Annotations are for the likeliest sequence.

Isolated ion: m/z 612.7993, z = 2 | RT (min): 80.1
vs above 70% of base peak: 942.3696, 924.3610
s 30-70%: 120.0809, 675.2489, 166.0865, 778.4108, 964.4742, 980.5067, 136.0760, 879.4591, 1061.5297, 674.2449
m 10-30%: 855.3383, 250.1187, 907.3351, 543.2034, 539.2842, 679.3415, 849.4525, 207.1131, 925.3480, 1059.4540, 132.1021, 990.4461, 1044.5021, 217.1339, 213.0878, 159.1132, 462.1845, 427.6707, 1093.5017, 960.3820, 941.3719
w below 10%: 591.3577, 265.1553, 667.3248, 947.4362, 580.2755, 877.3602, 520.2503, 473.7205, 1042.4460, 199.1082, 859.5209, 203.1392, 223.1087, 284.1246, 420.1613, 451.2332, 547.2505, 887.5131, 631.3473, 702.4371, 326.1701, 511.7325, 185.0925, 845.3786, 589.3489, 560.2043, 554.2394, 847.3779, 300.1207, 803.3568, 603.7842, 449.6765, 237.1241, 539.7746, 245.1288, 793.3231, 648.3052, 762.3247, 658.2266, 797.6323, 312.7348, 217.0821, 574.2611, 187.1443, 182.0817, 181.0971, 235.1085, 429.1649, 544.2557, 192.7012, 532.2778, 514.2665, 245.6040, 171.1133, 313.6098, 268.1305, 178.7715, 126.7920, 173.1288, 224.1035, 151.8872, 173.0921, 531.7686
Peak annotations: immonium F (120.08) | y6 (778.41) | y8 (964.47) | immonium Y (136.08) | y9 (1061.53) | y7 (849.45) | y1 (132.10) | y9-NH3 (1044.50) | b9 (1093.50) | y8-NH3 (947.44) | int(PDA) (284.12) | b9^2 (547.25) | y5 (631.35) | p-H2O^2 (603.78) | y4 (532.28) | y4-H2O (514.27)
Putative peptide: YPDAFVREDL
Conf.: 99%
Other candidates: none in contention
PTMs: none | Monoisotopic mass: 1223.5823 Da | Matched intensity: 25% | Backbone bonds with an ion: 7 of 9 | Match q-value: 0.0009 | Protein: Paired mesoderm homeobox protein 1 (PRRX1, P54821) | Location: 118-127 | Protein's organism: Homo sapiens | Observed mass: 1223.584 Da | Order taken from the database: R7-D9

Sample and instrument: The sample derives from Homo sapiens. The sample: material: primary tumor tissue (large intestine); clinical group: colorectal adenocarcinoma; extract: HLA class I peptides (W6/32 immunoprecipitation). The samples were not digested with a protease. Instrument | Orbitrap Ascend.